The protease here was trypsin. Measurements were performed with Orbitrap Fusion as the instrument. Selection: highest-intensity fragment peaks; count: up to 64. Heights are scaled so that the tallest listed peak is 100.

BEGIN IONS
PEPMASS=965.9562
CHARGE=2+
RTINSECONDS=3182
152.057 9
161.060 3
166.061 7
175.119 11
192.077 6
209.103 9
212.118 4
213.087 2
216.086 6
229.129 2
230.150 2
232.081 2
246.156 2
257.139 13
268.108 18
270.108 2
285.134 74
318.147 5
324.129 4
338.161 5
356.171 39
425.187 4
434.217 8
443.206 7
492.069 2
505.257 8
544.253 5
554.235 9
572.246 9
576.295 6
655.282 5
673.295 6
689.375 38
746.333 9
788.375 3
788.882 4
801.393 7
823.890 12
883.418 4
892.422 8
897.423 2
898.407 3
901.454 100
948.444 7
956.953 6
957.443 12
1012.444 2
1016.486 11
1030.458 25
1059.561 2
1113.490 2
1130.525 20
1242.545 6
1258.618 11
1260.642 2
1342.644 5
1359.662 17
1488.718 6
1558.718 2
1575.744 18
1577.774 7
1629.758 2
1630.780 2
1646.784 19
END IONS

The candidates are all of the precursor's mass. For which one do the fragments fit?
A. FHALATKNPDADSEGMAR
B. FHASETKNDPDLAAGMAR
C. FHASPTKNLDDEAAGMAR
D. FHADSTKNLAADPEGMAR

Option: B; peptide: FHASETKNDPDLAAGMAR.

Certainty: 0.99
What each peak is:
mz,ion
175.119,y(1)
209.103,int HA
213.087,int DP
229.129,y(2)-NH3
230.150,int TK
246.156,y(2)
257.139,a(2)
285.134,b(2)
338.161,b(3)-H2O
356.171,b(3)
434.217,y(4)
443.206,b(4)
505.257,y(5)
544.253,a(5)
554.235,b(5)-H2O
572.246,b(5)
576.295,y(6)
655.282,b(6)-H2O
673.295,b(6)
689.375,y(7)
788.375,y(15)(2+)
788.882,y(15)(2+) isotope
801.393,b(7)
823.890,y(16)(2+)
883.418,y(17)-H2O(2+)
892.422,y(17)(2+)
897.423,b(8)-H2O
898.407,b(8)-NH3
901.454,y(9)
956.953,prec-H2O(2+)
957.443,prec-NH3(2+)
1012.444,b(9)-H2O
1016.486,y(10)
1030.458,b(9)
1113.490,y(11)-NH3
1130.525,y(11)
1242.545,b(11)
1258.618,y(12)
1342.644,y(13)-NH3
1359.662,y(13)
1488.718,y(14)
1558.718,y(15)-NH3
1575.744,y(15)
1629.758,y(16)-NH3
1646.784,y(16)